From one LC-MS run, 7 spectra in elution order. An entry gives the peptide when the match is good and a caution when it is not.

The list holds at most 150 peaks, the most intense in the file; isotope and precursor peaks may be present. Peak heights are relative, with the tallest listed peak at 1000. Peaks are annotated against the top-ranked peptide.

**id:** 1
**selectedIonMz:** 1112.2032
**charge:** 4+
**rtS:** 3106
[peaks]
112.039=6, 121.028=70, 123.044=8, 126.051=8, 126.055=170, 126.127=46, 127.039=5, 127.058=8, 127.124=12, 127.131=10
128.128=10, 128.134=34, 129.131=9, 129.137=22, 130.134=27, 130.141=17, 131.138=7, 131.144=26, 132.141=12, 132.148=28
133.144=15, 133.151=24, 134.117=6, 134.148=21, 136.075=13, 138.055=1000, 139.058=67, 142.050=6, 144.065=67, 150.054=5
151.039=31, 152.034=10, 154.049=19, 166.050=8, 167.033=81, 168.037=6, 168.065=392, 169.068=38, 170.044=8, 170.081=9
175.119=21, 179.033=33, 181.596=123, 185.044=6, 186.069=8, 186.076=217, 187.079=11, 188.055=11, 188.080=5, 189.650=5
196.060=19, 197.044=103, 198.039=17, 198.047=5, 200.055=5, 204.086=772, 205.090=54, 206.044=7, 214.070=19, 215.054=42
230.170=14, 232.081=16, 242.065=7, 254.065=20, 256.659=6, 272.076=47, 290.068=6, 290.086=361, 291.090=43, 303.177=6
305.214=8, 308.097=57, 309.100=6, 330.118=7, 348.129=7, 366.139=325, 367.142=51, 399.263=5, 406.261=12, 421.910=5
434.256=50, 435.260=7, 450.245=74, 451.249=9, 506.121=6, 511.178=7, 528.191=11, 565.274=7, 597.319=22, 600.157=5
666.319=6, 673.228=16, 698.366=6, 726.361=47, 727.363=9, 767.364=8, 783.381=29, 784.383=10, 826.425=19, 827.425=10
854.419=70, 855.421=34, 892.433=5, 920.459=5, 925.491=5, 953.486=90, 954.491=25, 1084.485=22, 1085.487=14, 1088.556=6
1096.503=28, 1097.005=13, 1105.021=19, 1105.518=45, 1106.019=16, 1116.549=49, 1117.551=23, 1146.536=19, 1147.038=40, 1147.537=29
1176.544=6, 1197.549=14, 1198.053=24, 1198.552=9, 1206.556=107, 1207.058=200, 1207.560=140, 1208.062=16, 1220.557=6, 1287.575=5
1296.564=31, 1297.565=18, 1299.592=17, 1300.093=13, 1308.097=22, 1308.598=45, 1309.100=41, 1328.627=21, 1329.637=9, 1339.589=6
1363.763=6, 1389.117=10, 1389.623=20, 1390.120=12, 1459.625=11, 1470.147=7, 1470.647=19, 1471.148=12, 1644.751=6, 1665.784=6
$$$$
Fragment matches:
- 138.055: oxonium HexNAc fragment
- 204.086: oxonium HexNAc
- 168.065: oxonium HexNAc-2H2O
- 290.086: oxonium NeuGc-H2O
- 366.139: oxonium HexHexNAc
- 186.076: oxonium HexNAc-H2O
- 1207.058: Y1++ isotope
- 1207.560: Y1++ 2nd isotope
- 1206.556: Y1++
- 953.486: b(6)
- 450.245: y(3)
- 854.419: b(5)
- 139.058: oxonium HexNAc fragment isotope
- 144.065: oxonium HexNAc fragment
- 308.097: oxonium NeuGc
- 205.090: oxonium HexNAc isotope
- 367.142: oxonium HexHexNAc isotope
- 434.256: b(1)
- 1116.549: b(7)
- 726.361: b(3)
- 126.127: reporter ion
- 1308.598: Y2++ isotope
- 1105.518: Y0++ isotope
- 291.090: oxonium NeuGc-H2O isotope
- 1309.100: Y2++ 2nd isotope
- 169.068: oxonium HexNAc-2H2O isotope
- 128.134: reporter ion
- 855.421: b(5) isotope
- 783.381: b(4)
- 132.148: reporter ion
- 130.134: reporter ion
- 131.144: reporter ion
- 954.491: b(6) isotope
- 133.151: reporter ion
- 1117.551: b(7) isotope
- 597.319: b(2)
- 1308.097: Y2++
- 129.137: reporter ion
- 1328.627: b(9)
- 175.119: y(1)
- 134.148: reporter ion
- 1389.623: Y3++ isotope
- 1105.021: Y0++
- 826.425: a(5)
- 130.141: reporter ion
- 1106.019: Y0++ 2nd isotope
- 1208.062: Y1++ 3rd isotope
- 133.144: reporter ion
- 136.075: imm(Y)
- 1390.120: Y3++ 2nd isotope
- 127.124: reporter ion
- 406.261: a(1)
- 132.141: reporter ion
- 528.191: oxonium Hex2HexNAc
- 187.079: oxonium HexNAc-H2O isotope
- 1389.117: Y3++
- 127.131: reporter ion
- 784.383: b(4) isotope
- 827.425: a(5) isotope
- 128.128: reporter ion
- 451.249: y(3) isotope
- 727.363: b(3) isotope
- 129.131: reporter ion
- 1329.637: b(9) isotope
- 305.214: cleaved tag
- 131.138: reporter ion
- 435.260: b(1) isotope
- 1088.556: a(7)
- 309.100: oxonium NeuGc isotope
- 925.491: a(6)
Interpretation: [+304.2071]-EYEGAVYPDN[+2236.7623]TTDFQR [0.90]
Mass error: -1.8 ppm
Measured neutral mass: 4444.784 Da

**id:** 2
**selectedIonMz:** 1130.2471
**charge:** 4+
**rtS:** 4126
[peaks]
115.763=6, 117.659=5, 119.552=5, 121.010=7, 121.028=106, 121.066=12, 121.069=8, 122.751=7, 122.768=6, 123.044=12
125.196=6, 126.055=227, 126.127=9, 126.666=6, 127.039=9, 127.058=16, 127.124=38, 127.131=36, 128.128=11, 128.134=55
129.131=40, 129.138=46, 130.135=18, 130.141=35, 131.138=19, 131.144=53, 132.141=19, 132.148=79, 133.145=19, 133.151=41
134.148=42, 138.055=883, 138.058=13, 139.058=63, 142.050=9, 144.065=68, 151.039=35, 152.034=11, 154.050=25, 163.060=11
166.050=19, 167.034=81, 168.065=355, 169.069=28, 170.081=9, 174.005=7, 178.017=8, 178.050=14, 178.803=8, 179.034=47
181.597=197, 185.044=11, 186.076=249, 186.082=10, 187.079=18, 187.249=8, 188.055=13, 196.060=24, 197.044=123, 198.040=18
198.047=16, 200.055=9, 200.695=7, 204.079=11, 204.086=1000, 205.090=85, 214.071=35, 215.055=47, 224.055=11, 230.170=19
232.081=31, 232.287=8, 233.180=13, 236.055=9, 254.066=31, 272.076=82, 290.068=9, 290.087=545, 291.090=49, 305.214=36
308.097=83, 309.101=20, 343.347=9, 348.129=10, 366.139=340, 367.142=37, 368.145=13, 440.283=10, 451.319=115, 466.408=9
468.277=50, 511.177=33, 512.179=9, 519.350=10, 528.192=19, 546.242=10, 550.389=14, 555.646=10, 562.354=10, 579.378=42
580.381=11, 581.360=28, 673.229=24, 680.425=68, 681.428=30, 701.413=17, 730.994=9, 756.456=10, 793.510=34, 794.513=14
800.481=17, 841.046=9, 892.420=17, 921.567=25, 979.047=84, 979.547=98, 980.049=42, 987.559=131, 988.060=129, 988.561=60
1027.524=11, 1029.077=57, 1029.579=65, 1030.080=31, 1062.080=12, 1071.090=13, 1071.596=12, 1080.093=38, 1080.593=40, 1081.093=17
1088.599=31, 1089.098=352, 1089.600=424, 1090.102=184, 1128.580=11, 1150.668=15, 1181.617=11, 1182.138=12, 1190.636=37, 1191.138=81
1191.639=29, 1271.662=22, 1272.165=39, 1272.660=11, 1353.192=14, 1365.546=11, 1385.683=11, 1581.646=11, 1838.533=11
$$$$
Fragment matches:
- 204.086: oxonium HexNAc
- 138.055: oxonium HexNAc fragment
- 290.087: oxonium NeuGc-H2O
- 1089.600: Y1++ isotope
- 168.065: oxonium HexNAc-2H2O
- 1089.098: Y1++
- 366.139: oxonium HexHexNAc
- 186.076: oxonium HexNAc-H2O
- 1090.102: Y1++ 2nd isotope
- 987.559: Y0++
- 988.060: Y0++ isotope
- 451.319: y(1)
- 205.090: oxonium HexNAc isotope
- 308.097: oxonium NeuGc
- 1191.138: Y2++ isotope
- 132.148: reporter ion
- 680.425: y(3)
- 144.065: oxonium HexNAc fragment
- 139.058: oxonium HexNAc fragment isotope
- 988.561: Y0++ 2nd isotope
- 128.134: reporter ion
- 131.144: reporter ion
- 468.277: b(1)
- 291.090: oxonium NeuGc-H2O isotope
- 129.138: reporter ion
- 134.148: reporter ion
- 579.378: y(2)
- 133.151: reporter ion
- 129.131: reporter ion
- 1272.165: Y3++ isotope
- 127.124: reporter ion
- 1190.636: Y2++
- 367.142: oxonium HexHexNAc isotope
- 127.131: reporter ion
- 305.214: cleaved tag
- 130.141: reporter ion
- 793.510: y(4)
- 681.428: y(3) isotope
- 1191.639: Y2++ 2nd isotope
- 169.069: oxonium HexNAc-2H2O isotope
- 581.360: b(2)
- 921.567: y(5)
- 1271.662: Y3++
- 309.101: oxonium NeuGc isotope
- 131.138: reporter ion
- 132.141: reporter ion
- 133.145: reporter ion
- 528.192: oxonium Hex2HexNAc
- 130.135: reporter ion
- 187.079: oxonium HexNAc-H2O isotope
- 1150.668: y(7)
- 794.513: y(4) isotope
- 368.145: oxonium HexHexNAc 2nd isotope
- 1181.617: b(7)
- 580.381: y(2) isotope
- 128.128: reporter ion
- 1272.660: Y3++ 2nd isotope
- 562.354: y(2)-NH3
- 440.283: a(1)
- 126.127: reporter ion
Interpretation: [+304.2071]-YLN[+2543.8526]ETQQLTQK[+304.2071] [0.90]
Mass error: -0.3 ppm
Measured neutral mass: 4516.959 Da

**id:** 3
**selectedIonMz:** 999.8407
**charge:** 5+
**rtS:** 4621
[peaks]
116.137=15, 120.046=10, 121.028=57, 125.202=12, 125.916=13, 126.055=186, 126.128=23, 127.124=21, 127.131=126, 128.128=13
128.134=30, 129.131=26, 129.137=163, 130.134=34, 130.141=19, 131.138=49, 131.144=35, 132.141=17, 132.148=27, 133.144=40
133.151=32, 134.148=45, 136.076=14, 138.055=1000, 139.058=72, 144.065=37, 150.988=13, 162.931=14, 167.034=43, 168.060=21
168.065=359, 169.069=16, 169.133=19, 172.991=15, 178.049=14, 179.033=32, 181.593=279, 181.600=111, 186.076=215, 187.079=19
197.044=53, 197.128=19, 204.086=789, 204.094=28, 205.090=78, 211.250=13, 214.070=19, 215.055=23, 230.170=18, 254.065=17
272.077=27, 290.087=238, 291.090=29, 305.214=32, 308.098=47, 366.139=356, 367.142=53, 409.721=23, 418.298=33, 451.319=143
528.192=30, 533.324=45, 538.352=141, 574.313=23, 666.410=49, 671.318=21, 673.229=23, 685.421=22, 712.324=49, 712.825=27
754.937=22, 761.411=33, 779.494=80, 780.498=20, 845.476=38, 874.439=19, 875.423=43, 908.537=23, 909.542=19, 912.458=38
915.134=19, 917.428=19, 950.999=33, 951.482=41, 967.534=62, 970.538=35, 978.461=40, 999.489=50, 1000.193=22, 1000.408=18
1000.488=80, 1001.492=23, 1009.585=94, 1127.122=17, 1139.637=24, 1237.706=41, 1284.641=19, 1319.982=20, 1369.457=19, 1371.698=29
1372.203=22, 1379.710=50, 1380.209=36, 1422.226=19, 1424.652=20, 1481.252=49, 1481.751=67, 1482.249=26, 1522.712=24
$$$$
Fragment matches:
- 138.055: oxonium HexNAc fragment
- 204.086: oxonium HexNAc
- 168.065: oxonium HexNAc-2H2O
- 366.139: oxonium HexHexNAc
- 290.087: oxonium NeuGc-H2O
- 186.076: oxonium HexNAc-H2O
- 129.137: reporter ion
- 451.319: y(1)
- 538.352: y(2)
- 127.131: reporter ion
- 1009.585: y(6)
- 779.494: y(4)
- 205.090: oxonium HexNAc isotope
- 139.058: oxonium HexNAc fragment isotope
- 1481.751: Y1++ isotope
- 367.142: oxonium HexHexNAc isotope
- 1379.710: Y0++
- 131.138: reporter ion
- 666.410: y(3)
- 1481.252: Y1++
- 308.098: oxonium NeuGc
- 533.324: b(2)
- 134.148: reporter ion
- 133.144: reporter ion
- 978.461: b(6)
- 144.065: oxonium HexNAc fragment
- 1380.209: Y0++ isotope
- 131.144: reporter ion
- 130.134: reporter ion
- 418.298: b(1)
- 761.411: b(4)
- 305.214: cleaved tag
- 133.151: reporter ion
- 528.192: oxonium Hex2HexNAc
- 128.134: reporter ion
- 291.090: oxonium NeuGc-H2O isotope
- 132.148: reporter ion
- 129.131: reporter ion
- 1482.249: Y1++ 2nd isotope
- 1522.712: b(11)
- 126.128: reporter ion
- 908.537: y(5)
- 127.124: reporter ion
- 780.498: y(4) isotope
- 187.079: oxonium HexNAc-H2O isotope
- 130.141: reporter ion
- 909.542: y(5) isotope
- 132.141: reporter ion
- 169.069: oxonium HexNAc-2H2O isotope
- 128.128: reporter ion
Interpretation: [+304.2071]-LDNNGC[+57.0215]STQEVNITELQSK[+304.2071] with an N-glycan of composition HexNAc4Hex5NeuGc2 (+2236.762 Da); the site is not settled [0.90]
Measured neutral mass: 4994.167 Da

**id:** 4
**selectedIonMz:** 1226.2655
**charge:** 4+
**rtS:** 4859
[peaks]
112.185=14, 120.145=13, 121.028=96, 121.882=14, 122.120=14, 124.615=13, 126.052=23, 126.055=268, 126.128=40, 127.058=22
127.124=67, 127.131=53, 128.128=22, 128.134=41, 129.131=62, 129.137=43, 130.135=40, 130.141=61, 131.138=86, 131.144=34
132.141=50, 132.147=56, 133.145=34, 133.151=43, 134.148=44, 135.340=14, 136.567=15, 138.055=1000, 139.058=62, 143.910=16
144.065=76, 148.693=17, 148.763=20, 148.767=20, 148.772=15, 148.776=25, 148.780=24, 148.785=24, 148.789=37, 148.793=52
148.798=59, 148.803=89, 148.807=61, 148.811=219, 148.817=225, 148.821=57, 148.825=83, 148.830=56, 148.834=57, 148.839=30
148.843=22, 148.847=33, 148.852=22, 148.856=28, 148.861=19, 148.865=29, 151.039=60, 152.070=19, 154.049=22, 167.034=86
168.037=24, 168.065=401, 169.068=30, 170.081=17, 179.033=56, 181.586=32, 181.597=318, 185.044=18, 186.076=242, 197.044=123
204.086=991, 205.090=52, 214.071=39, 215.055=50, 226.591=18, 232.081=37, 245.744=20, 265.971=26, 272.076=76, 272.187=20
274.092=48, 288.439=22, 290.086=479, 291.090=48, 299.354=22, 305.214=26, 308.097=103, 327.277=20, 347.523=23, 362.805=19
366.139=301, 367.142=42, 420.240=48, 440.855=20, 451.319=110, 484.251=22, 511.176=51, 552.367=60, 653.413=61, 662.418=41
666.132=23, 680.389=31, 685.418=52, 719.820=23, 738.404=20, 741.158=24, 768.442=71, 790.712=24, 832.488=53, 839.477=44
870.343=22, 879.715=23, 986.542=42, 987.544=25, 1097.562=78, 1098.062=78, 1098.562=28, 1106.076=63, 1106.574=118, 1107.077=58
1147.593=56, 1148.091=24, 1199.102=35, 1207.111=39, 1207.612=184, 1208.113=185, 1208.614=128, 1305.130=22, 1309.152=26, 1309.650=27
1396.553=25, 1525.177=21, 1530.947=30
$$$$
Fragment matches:
- 138.055: oxonium HexNAc fragment
- 204.086: oxonium HexNAc
- 290.086: oxonium NeuGc-H2O
- 168.065: oxonium HexNAc-2H2O
- 366.139: oxonium HexHexNAc
- 186.076: oxonium HexNAc-H2O
- 1106.574: Y0++ isotope
- 451.319: y(1)
- 308.097: oxonium NeuGc
- 131.138: reporter ion
- 144.065: oxonium HexNAc fragment
- 768.442: y(4)
- 127.124: reporter ion
- 1106.076: Y0++
- 129.131: reporter ion
- 139.058: oxonium HexNAc fragment isotope
- 130.141: reporter ion
- 653.413: y(3)
- 552.367: y(2)
- 1107.077: Y0++ 2nd isotope
- 132.147: reporter ion
- 127.131: reporter ion
- 205.090: oxonium HexNAc isotope
- 132.141: reporter ion
- 420.240: b(1)
- 291.090: oxonium NeuGc-H2O isotope
- 274.092: oxonium NeuAc-H2O
- 134.148: reporter ion
- 839.477: y(5)
- 129.137: reporter ion
- 133.151: reporter ion
- 367.142: oxonium HexHexNAc isotope
- 986.542: y(6)
- 128.134: reporter ion
- 126.128: reporter ion
- 130.135: reporter ion
- 133.145: reporter ion
- 131.144: reporter ion
- 680.389: b(3)
- 169.068: oxonium HexNAc-2H2O isotope
- 1309.650: Y2++ isotope
- 305.214: cleaved tag
- 1309.152: Y2++
- 987.544: y(6) isotope
- 128.128: reporter ion
Interpretation: [+304.2071]-DLFTNQSDFADTTK[+304.2071] plus an N-glycan near 2691 Da; its composition is open [0.90]
Measured neutral mass: 4901.033 Da

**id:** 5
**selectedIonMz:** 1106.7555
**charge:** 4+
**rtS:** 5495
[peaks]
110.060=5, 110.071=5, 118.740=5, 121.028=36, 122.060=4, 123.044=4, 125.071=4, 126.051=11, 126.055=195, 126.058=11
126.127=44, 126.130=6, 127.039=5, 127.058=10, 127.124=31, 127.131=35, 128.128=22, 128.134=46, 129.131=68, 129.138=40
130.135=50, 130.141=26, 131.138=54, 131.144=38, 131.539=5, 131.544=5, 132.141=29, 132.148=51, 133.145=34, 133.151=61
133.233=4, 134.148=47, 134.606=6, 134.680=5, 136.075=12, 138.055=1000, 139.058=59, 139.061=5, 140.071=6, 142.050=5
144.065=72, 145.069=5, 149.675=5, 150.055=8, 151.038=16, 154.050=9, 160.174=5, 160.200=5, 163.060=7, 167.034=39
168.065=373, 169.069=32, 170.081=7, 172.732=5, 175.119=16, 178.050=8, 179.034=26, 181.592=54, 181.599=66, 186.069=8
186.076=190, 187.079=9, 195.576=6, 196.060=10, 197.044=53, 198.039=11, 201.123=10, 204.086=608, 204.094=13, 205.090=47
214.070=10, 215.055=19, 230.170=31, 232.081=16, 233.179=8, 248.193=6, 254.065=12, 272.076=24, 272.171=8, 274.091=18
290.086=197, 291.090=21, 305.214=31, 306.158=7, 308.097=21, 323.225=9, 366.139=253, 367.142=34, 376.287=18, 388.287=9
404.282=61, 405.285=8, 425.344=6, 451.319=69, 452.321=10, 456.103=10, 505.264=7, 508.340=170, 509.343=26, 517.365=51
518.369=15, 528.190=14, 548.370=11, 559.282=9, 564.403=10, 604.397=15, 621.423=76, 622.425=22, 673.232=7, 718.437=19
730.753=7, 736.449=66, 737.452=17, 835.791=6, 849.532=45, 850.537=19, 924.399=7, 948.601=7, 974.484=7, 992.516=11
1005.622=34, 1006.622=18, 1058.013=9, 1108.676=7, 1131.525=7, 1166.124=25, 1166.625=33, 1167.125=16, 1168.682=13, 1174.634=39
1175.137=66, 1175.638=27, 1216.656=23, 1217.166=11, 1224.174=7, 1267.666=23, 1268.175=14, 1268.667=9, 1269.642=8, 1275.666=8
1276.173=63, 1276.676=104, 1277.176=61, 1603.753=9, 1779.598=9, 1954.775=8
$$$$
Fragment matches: no assignments
Interpretation: no reliable match
Measured neutral mass: 4422.993 Da

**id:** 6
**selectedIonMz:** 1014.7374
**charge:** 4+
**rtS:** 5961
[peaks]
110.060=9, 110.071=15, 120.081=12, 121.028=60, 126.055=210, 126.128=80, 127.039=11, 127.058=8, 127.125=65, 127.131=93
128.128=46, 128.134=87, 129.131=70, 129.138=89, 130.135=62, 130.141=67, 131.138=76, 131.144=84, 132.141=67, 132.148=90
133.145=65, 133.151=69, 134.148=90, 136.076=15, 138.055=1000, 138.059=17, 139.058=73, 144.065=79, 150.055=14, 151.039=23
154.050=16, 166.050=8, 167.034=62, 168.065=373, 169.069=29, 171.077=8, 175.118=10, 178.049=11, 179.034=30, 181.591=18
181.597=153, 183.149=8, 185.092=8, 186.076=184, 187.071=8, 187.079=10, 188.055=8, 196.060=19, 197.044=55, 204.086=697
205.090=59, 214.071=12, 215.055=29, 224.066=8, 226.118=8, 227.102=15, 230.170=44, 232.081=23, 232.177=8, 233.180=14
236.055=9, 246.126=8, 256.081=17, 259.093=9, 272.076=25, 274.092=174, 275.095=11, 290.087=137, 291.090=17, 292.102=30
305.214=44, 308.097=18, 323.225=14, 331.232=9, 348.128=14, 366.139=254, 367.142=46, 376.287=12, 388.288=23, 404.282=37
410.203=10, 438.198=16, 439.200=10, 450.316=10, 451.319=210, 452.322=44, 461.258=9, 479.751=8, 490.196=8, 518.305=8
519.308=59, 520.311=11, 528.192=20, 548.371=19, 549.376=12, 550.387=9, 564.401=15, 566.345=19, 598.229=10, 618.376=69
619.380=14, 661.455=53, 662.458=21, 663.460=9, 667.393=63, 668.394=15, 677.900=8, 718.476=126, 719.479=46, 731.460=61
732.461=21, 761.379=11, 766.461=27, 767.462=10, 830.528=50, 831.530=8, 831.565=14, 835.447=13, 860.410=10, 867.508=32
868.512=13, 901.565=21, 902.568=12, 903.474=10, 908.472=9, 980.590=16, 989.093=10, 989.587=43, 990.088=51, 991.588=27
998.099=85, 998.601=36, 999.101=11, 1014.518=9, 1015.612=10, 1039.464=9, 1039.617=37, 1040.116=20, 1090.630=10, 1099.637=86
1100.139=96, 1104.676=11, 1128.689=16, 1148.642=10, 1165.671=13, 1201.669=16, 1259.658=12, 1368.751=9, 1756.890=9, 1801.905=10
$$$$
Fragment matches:
- 138.055: oxonium HexNAc fragment
- 204.086: oxonium HexNAc
- 168.065: oxonium HexNAc-2H2O
- 366.139: oxonium HexHexNAc
- 451.319: y(1)
- 186.076: oxonium HexNAc-H2O
- 274.092: oxonium NeuAc-H2O
- 290.087: oxonium NeuGc-H2O
- 1100.139: Y1++ isotope
- 127.131: reporter ion
- 132.148: reporter ion
- 134.148: reporter ion
- 129.138: reporter ion
- 128.134: reporter ion
- 1099.637: Y1++
- 998.099: Y0++
- 131.144: reporter ion
- 126.128: reporter ion
- 144.065: oxonium HexNAc fragment
- 131.138: reporter ion
- 139.058: oxonium HexNAc fragment isotope
- 129.131: reporter ion
- 618.376: b(3)
- 133.151: reporter ion
- 132.141: reporter ion
- 130.141: reporter ion
- 127.125: reporter ion
- 133.145: reporter ion
- 667.393: y(3)
- 130.135: reporter ion
- 731.460: b(4)
- 205.090: oxonium HexNAc isotope
- 519.308: b(2)
- 830.528: b(5)
- 128.128: reporter ion
- 367.142: oxonium HexHexNAc isotope
- 305.214: cleaved tag
- 452.322: y(1) isotope
- 404.282: b(1)
- 998.601: Y0++ isotope
- 867.508: y(5)
- 292.102: oxonium NeuAc
- 169.069: oxonium HexNAc-2H2O isotope
- 766.461: y(4)
- 732.461: b(4) isotope
- 901.565: b(6)
- 528.192: oxonium Hex2HexNAc
- 566.345: y(2)
- 308.097: oxonium NeuGc
- 291.090: oxonium NeuGc-H2O isotope
- 1128.689: b(8)
- 980.590: y(6)
- 668.394: y(3) isotope
- 619.380: b(3) isotope
- 868.512: y(5) isotope
- 1165.671: y(8)
- 902.568: b(6) isotope
- 376.287: a(1)
- 999.101: Y0++ 2nd isotope
- 275.095: oxonium NeuAc-H2O isotope
- 520.311: b(2) isotope
- 187.079: oxonium HexNAc-H2O isotope
- 767.462: y(4) isotope
- 831.530: b(5) isotope
Interpretation: [+304.2071]-VDVIVAN[+2058.7145]LTVTDK[+304.2071] isolated at M+2 [0.90]
Measured neutral mass: 4054.920 Da (M+2 peak)

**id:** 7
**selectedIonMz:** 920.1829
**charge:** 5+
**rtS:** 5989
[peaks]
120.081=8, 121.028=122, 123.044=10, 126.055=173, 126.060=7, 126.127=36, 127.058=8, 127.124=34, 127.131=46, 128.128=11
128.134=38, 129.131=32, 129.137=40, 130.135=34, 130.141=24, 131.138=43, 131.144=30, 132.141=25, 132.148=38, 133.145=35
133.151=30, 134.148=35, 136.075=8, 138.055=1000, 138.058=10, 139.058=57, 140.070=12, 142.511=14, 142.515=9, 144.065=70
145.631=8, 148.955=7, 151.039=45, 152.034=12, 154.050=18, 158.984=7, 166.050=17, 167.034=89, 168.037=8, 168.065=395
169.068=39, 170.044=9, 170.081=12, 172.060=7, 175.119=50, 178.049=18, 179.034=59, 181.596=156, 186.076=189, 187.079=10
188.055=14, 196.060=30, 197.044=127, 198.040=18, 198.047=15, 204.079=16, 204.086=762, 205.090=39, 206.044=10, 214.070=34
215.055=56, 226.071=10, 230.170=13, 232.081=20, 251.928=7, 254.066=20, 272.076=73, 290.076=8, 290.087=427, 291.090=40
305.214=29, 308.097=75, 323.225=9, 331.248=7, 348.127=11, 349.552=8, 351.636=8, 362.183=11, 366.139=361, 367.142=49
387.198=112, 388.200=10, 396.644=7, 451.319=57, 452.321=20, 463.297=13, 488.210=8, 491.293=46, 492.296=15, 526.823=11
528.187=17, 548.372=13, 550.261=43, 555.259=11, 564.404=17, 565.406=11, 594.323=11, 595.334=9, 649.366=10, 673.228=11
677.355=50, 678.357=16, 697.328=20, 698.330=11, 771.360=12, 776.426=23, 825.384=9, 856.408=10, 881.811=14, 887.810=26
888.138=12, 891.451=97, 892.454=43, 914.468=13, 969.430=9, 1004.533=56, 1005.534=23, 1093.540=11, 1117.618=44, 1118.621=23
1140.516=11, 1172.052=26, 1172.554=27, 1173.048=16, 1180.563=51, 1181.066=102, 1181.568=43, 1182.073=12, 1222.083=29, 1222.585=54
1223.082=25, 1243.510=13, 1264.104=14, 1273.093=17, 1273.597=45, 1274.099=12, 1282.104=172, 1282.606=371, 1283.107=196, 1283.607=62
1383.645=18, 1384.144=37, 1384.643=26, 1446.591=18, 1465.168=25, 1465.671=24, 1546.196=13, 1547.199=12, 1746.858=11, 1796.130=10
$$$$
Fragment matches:
- 138.055: oxonium HexNAc fragment
- 204.086: oxonium HexNAc
- 290.087: oxonium NeuGc-H2O
- 168.065: oxonium HexNAc-2H2O
- 1282.606: Y1++ isotope
- 366.139: oxonium HexHexNAc
- 1283.107: Y1++ 2nd isotope
- 186.076: oxonium HexNAc-H2O
- 1282.104: Y1++
- 387.198: y(3)
- 1181.066: Y0++ isotope
- 891.451: b(5)
- 308.097: oxonium NeuGc
- 144.065: oxonium HexNAc fragment
- 1283.607: Y1++ 3rd isotope
- 139.058: oxonium HexNAc fragment isotope
- 1004.533: b(6)
- 1180.563: Y0++
- 175.119: y(1)
- 677.355: b(3)
- 367.142: oxonium HexHexNAc isotope
- 491.293: b(1)
- 127.131: reporter ion
- 1117.618: b(7)
- 550.261: y(4)
- 1181.568: Y0++ 2nd isotope
- 131.138: reporter ion
- 892.454: b(5) isotope
- 291.090: oxonium NeuGc-H2O isotope
- 129.137: reporter ion
- 169.068: oxonium HexNAc-2H2O isotope
- 205.090: oxonium HexNAc isotope
- 128.134: reporter ion
- 132.148: reporter ion
- 1384.144: Y2++ isotope
- 126.127: reporter ion
- 133.145: reporter ion
- 134.148: reporter ion
- 127.124: reporter ion
- 130.135: reporter ion
- 129.131: reporter ion
- 133.151: reporter ion
- 131.144: reporter ion
- 305.214: cleaved tag
- 1384.643: Y2++ 2nd isotope
- 132.141: reporter ion
- 130.141: reporter ion
- 1118.621: b(7) isotope
- 776.426: b(4)
- 1005.534: b(6) isotope
- 697.328: y(5)
- 1383.645: Y2++
- 528.187: oxonium Hex2HexNAc
- 678.357: b(3) isotope
- 492.296: b(1) isotope
- 1243.510: y(10)
- 463.297: a(1)
- 1182.073: Y0++ 3rd isotope
- 698.330: y(5) isotope
- 128.128: reporter ion
- 388.200: y(3) isotope
- 187.079: oxonium HexNAc-H2O isotope
Interpretation: [+304.2071]-WGEVDLIGN[+2236.7623]C[+57.0215]SQFYPDR [0.90]
Mass error: -1.5 ppm
Measured neutral mass: 4595.878 Da

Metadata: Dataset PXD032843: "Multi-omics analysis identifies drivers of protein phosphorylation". organism=Mus musculus. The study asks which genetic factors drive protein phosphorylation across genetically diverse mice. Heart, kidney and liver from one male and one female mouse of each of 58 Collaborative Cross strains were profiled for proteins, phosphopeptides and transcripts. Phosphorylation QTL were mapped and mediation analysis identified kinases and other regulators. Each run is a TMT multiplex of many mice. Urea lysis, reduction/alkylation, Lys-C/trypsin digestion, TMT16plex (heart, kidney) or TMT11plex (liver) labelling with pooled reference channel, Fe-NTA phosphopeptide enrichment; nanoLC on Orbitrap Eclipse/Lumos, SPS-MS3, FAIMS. Sample details: strain: Collaborative Cross strains (mixed in multiplex); material: heart; treatment: fasted 6 hours; extract: Fe-NTA phosphopeptide enrichment; multiplexed samples: male and female mice of 58 Collaborative Cross strains plus pooled reference. The peptides result from digestion with trypsin. Method used for fragmentation: HCD.